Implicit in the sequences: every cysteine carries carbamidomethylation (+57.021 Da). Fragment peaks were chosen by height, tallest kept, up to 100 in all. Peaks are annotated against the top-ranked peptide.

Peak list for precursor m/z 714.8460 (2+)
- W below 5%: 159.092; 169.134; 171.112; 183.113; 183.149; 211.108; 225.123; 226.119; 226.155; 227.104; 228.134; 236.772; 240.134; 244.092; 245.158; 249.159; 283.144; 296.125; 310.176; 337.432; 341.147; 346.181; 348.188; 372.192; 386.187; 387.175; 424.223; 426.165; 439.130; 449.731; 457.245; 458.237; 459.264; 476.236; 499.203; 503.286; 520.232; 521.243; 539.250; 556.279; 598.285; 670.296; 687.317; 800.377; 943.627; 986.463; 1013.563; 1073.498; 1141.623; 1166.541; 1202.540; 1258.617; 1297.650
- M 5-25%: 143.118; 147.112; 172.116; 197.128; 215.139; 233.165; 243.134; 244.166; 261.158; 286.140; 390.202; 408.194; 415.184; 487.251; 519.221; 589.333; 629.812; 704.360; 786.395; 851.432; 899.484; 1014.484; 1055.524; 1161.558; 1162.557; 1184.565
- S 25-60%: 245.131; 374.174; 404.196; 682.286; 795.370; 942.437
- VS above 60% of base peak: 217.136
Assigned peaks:
217.136	a2
245.131	b2
942.437	y7
374.174	b3
682.286	y5
795.370	y6
404.196	y3
244.166	y2
1184.565	y9
1055.524	y8
243.134	LE internal
261.158	IF internal
519.221	y4
215.139	LE-CO internal
233.165	IF-CO internal
147.112	y1
390.202	EIF internal
439.130	YDC internal
539.250	FLYD internal
1297.650	y10
386.187	y3-H2O
372.192	EIF-H2O internal
503.286	LEIF internal
226.155	y2-H2O
346.181	a3
424.223	FLY internal
225.123	LE-H2O internal
Sequences that fit:
* MLEIFLYDCPK 99%
Modifications: only the fixed ones
Elemental formula: C66H101N13O18S2
Theoretical neutral mass: 1427.6829 Da
Precursor mass error: -3.8 ppm
Matched intensity: 68%
Bonds covered: 10 of 10
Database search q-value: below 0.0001
From protein: Mcp protein (mcp, Q6MPC5)
Residues: 147-157
Observed mass: 1427.677 Da
Order not fixed by the main ion series: none

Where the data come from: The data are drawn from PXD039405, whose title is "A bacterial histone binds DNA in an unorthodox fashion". Experimental condition: organism: Bdellovibrio bacteriovorus; material: cells; extract: whole cell extract; method: Q Exactive, HCD, 120 min gradient. For digestion, trypsin was used. Method used for fragmentation: HCD.